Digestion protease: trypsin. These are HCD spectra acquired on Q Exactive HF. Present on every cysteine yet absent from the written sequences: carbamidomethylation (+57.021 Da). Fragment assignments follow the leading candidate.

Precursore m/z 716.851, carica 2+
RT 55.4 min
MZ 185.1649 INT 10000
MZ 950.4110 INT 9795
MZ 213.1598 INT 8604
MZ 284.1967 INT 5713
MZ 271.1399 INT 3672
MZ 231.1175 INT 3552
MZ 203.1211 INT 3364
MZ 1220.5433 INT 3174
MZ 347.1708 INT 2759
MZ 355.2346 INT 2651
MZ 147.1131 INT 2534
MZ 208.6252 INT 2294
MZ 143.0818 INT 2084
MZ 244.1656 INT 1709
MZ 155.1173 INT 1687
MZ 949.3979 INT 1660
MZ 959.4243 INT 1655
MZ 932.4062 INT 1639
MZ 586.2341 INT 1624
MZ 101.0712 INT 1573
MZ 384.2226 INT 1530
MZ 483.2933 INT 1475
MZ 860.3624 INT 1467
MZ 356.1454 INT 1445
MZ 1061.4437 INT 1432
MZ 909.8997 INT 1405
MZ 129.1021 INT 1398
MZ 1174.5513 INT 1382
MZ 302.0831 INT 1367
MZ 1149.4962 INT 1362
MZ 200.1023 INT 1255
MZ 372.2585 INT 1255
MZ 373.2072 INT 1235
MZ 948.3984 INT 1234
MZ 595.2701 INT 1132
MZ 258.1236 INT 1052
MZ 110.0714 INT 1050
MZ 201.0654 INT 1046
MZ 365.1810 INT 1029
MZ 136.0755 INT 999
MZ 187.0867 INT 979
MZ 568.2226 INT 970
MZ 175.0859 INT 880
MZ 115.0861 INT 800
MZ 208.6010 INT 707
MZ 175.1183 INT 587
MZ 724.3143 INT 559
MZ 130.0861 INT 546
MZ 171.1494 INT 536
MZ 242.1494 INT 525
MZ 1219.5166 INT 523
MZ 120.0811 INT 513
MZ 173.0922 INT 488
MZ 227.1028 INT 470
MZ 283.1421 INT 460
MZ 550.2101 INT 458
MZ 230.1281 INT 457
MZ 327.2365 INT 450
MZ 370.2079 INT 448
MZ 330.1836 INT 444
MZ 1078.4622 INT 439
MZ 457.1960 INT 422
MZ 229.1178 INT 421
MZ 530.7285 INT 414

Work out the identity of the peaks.
  101.0712 imm Q
  115.0861 AA-CO internal
  129.1021 y(1)-H2O+
  130.0861 y(1)-NH3+
  143.0818 AA internal
  147.1131 y(1)+
  185.1649 a(2)+
  200.1023 AQ internal
  213.1598 b(2)+
  227.1028 PE internal
  242.1494 VAA internal
  271.1399 AAQ internal
  284.1967 b(3)+
  327.2365 a(4)+
  347.1708 y(2)-H2O+
  355.2346 b(4)+
  356.1454 PEE internal
  365.1810 y(2)+
  370.2079 VAAQ internal
  457.1960 PEET internal
  483.2933 b(5)+
  530.7285 y(8)-H2O++
  586.2341 PEETE internal
  595.2701 y(4)+
  724.3143 y(5)+
  932.4062 y(7)-H2O+
  950.4110 y(7)+
  1061.4437 y(8)-NH3+
  1078.4622 y(8)+
  1149.4962 y(9)+
  1220.5433 y(10)+

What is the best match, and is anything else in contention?
LVAAQPEETEW[+31.9898]K - 90%